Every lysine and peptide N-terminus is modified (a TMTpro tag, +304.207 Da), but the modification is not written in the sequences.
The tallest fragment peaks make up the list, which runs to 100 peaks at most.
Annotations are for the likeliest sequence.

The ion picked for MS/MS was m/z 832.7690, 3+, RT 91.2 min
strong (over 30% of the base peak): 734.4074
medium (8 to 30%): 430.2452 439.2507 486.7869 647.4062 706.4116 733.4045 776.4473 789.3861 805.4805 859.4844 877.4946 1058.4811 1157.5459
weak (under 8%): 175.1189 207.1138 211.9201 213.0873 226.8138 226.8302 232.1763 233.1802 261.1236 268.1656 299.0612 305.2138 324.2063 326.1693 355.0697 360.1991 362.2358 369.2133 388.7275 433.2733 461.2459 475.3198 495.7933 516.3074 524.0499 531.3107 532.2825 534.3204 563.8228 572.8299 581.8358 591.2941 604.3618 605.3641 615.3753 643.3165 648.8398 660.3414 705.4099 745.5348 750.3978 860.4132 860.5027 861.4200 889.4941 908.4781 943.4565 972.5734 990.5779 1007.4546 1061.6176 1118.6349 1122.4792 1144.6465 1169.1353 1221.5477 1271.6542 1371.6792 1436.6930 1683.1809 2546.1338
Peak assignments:
175.1189,y_1
305.2138,whole tag
360.1991,y_3
433.2733,b_1
461.2459,y_4
516.3074,b_2-H2O
532.2825,y_5
534.3204,b_2
643.3165,y_6-NH3
647.4062,b_3
660.3414,y_6
776.4473,b_4
789.3861,y_7
859.4844,b_5-H2O
877.4946,b_5
943.4565,y_9-CH4SO
972.5734,b_6-H2O
990.5779,b_6
1007.4546,y_9
1058.4811,y_10-CH4SO
1061.6176,b_7
1122.4792,y_10
1144.6465,b_8-H2O
1221.5477,y_11
1371.6792,y_13-CH4SO
Shortlist:
1) QTIETIATLVDM[Oxidation]AEQATGQR | secure, 99%
Monoisotopic mass: 2495.2862 Da; Error: -0.4 ppm; Intensity explained: 33%; Bonds covered: 16 of 19; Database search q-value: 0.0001; Order taken from the database: T8-L9, M12-A13, G18-Q19

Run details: The proteins had been digested by trypsin. Recorded on Orbitrap Fusion Lumos.